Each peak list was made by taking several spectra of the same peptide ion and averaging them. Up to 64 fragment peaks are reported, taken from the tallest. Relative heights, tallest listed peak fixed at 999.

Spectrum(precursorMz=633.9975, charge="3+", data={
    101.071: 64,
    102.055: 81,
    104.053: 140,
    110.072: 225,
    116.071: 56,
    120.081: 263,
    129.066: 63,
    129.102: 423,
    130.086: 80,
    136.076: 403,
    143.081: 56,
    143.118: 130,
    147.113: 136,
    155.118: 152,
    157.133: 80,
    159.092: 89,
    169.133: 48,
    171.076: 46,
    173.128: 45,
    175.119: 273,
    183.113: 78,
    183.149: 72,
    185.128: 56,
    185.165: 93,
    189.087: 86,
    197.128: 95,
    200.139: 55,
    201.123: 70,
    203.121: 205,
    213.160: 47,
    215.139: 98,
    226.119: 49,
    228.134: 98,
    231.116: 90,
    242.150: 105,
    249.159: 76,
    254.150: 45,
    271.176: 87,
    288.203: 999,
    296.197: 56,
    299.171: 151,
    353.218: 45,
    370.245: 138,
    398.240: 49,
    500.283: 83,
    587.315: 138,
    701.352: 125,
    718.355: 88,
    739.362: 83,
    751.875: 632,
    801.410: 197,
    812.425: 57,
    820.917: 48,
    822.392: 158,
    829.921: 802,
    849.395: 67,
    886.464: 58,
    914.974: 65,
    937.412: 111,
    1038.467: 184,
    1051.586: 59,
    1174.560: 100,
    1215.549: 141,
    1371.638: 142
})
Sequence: AGLGVTARPVEMMSPDLR, 0.99
From protein: Probable HTH-type transcriptional regulator LrhA (lrhA, P36771) | Residues: 231-248 | Taxon: Escherichia coli | Residues the ladder does not order: A7-R8, P9-E11, P15-D16
Peak labels: {"101.07": "a2", "102.06": "imm E", "104.05": "imm M", "129.07": "b2", "169.13": "PV-28 internal", "173.13": "VT-28 internal", "175.12": "y1", "183.11": "VT-18 internal", "197.13": "PV internal", "201.12": "VT internal", "228.13": "GLG internal", "242.15": "b3", "271.18": "y2-17", "288.20": "y2", "299.17": "b4", "370.25": "a5", "398.24": "b5", "500.28": "y4", "587.32": "y5", "701.35": "y12(2+)", "718.36": "y6", "751.88": "y13(2+)", "801.41": "y14(2+)", "820.92": "y15-18(2+)", "829.92": "y15(2+)", "849.40": "y7", "886.46": "y16(2+)", "914.97": "y17(2+)", "1051.59": "b11", "1174.56": "y10"}

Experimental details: This one is from Escherichia coli. Tandem mass spectra were obtained by HCD.